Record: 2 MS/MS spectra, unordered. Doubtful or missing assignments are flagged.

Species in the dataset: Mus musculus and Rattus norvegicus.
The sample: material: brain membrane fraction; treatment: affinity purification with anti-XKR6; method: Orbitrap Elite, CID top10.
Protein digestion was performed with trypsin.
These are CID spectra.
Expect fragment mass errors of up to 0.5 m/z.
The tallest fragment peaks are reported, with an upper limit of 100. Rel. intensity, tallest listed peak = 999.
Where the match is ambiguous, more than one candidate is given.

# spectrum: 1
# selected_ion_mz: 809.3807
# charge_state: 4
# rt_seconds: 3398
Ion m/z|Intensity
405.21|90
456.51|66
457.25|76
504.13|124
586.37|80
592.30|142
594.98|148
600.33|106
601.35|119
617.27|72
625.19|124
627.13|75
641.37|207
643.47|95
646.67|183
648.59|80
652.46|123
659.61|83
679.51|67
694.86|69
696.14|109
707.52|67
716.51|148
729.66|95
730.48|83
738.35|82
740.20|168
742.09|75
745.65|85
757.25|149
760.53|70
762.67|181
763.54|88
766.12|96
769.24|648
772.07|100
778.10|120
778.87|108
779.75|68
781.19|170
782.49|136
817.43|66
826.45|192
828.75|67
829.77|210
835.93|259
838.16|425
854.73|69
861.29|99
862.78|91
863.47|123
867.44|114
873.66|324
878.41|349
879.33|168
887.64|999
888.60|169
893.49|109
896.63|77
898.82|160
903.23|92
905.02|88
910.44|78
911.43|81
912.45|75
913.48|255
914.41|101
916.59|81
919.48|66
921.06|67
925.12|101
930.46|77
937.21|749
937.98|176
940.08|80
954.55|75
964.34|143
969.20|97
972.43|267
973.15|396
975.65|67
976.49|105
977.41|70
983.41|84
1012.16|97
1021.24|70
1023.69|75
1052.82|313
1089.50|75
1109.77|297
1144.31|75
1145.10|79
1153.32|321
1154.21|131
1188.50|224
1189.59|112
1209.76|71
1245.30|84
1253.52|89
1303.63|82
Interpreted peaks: y3 = 405.21 | y8(2+) = 457.25 | y10(2+) = 594.98 | b5 = 617.27 | y5 = 641.37 | y11(2+) = 652.46 | y12(2+) = 716.51 | y20(3+) or y6 = 769.24 | b14(2+) or y13(2+) = 781.19 | b7 = 817.43 | y7 = 826.45 | y14(2+) or b15(2+) = 838.16 | y23(3+) = 873.66 | y15-H2O(2+) = 878.41 | y15(2+) = 887.64 | y8 = 913.48 | y8 13C = 914.41 | b8 = 930.46 | y16(2+) = 937.21 | y17(2+) = 972.43 | y18(2+) = 1052.82 | y19(2+) = 1109.77 | y20(2+) = 1153.32 | y10 = 1188.50 | y10 13C = 1189.59 | y21(2+) = 1209.76 | y11 = 1303.63
Putative peptide: C[Propionamide]PTDELSLSNC[Carbamidomethyl]AVVNEKDFQSGQHVMVR, 0.70; else other, 0.30

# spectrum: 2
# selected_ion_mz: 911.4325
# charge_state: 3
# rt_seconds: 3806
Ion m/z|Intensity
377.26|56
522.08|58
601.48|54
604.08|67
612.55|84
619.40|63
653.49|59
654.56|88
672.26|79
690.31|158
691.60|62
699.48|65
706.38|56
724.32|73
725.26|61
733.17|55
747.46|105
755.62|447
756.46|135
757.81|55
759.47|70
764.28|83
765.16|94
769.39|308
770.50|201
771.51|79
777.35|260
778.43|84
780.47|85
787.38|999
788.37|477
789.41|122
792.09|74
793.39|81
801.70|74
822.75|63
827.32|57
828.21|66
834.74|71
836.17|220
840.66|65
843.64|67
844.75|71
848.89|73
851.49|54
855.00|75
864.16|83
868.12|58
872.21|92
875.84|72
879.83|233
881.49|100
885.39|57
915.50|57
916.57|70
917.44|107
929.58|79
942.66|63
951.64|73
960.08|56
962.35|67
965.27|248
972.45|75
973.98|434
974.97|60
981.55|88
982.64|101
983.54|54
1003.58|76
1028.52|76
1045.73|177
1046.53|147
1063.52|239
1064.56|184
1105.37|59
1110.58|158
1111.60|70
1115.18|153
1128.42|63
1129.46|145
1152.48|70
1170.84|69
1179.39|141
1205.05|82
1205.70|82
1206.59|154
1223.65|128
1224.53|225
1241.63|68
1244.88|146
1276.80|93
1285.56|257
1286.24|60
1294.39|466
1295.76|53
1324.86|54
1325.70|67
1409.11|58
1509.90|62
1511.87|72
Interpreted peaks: none
Putative peptide: no confident match